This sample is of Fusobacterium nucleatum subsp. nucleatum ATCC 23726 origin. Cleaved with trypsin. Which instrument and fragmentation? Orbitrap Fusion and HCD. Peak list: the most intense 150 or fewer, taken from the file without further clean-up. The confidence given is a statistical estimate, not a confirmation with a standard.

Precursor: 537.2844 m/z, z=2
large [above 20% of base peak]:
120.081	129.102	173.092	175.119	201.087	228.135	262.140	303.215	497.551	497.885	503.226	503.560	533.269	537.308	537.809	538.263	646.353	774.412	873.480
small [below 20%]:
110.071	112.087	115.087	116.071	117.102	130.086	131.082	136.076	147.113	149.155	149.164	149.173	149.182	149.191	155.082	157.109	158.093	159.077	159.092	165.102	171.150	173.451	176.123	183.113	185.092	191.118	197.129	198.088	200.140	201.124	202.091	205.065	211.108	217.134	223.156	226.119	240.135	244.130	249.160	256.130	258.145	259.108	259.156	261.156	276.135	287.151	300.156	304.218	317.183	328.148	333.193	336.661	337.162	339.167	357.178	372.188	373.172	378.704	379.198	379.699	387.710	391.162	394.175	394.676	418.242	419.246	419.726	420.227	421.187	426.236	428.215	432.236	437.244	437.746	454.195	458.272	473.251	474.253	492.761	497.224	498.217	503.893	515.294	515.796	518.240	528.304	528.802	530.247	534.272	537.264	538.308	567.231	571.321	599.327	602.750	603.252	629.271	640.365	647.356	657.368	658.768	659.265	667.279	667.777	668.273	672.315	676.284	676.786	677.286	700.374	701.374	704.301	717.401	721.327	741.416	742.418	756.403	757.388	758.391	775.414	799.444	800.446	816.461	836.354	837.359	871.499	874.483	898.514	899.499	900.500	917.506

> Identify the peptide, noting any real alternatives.
AEVQIDDKR
Conf.: 0.99
Runners-up: none

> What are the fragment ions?
112.09: imm(R-NH3), 157.11: y1-H2O, 158.09: y1-NH3, 173.09: a2, 175.12: y1, 176.12: y1 13C, 201.09: b2, 202.09: b2 13C, 300.16: b3, 303.22: y2, 304.22: y2 13C, 339.17: internal EVQ-H2O, 357.18: internal EVQ, 378.70: y6-H2O²⁺, 379.20: y6-NH3²⁺, 379.70: y6-NH3²⁺ 13C, 387.71: y6²⁺, 418.24: y3, 419.25: y3 13C, 428.22: b4, 437.24: y7²⁺, 437.75: y7²⁺ 13C, 492.76: y8-H2O²⁺, 533.27: y4, 534.27: y4 13C, 646.35: y5, 647.36: y5 13C, 756.40: y6-H2O, 757.39: y6-NH3, 758.39: y6-NH3 13C, 774.41: y6, 775.41: y6 13C, 873.48: y7, 874.48: y7 13C

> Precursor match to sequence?
The calculated value is m/z 537.2829, and the resulting error is +2.8 ppm.